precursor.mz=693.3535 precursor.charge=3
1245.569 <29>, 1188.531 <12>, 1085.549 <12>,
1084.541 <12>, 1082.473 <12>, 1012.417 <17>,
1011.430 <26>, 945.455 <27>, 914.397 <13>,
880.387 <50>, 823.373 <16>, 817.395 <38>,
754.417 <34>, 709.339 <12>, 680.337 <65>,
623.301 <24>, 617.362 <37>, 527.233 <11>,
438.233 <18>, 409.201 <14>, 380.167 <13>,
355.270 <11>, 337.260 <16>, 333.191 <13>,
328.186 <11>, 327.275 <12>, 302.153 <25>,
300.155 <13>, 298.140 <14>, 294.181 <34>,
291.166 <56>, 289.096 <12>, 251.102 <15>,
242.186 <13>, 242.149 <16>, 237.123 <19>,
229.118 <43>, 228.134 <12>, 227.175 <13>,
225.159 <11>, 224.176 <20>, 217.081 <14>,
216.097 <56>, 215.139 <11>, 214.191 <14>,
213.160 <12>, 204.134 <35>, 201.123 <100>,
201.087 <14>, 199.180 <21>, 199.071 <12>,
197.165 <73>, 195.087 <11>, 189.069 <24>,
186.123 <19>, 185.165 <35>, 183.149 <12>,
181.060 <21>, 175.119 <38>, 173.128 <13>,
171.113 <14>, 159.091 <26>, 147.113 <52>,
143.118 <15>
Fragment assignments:
| m/z | ion |
|---|---|
| 147.11 | y1 |
| 159.09 | imm. W |
| 186.12 | y2-H2O |
| 204.13 | y2 |
| 214.19 | a2 |
| 224.18 | b2-H2O |
| 225.16 | b2-NH3 |
| 242.19 | b2 |
| 291.17 | y3 |
| 327.28 | a3 |
| 328.19 | internal IVD |
| 337.26 | b3-H2O |
| 355.27 | b3 |
| 409.20 | y9²⁺ |
| 438.23 | y4 |
| 680.34 | y8 |
| 817.40 | y9 |
| 945.46 | y11 |
| 1245.57 | y14 |
Rank 1: KIIVDTYGGWGAHGGGAFSGK 99%
PTMs: none; Chemical formula: C95H140N26O27; Error: +0.3 ppm; Explained intensity: 32%; Bonds covered: 10 of 20; Measured neutral mass: 2077.039 Da

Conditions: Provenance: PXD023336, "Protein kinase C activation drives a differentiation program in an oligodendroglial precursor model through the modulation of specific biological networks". The sample comes from Homo sapiens. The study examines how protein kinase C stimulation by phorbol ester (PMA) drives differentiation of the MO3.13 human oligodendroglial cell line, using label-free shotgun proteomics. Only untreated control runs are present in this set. Conditions of this sample: strain: MO3.13 oligodendroglial cell line; material: cells; treatment: untreated control; medium: DMEM high glucose with 10% FBS. Digestion was done with trypsin. The fragmentation method was HCD, and the measurements were made on Q Exactive.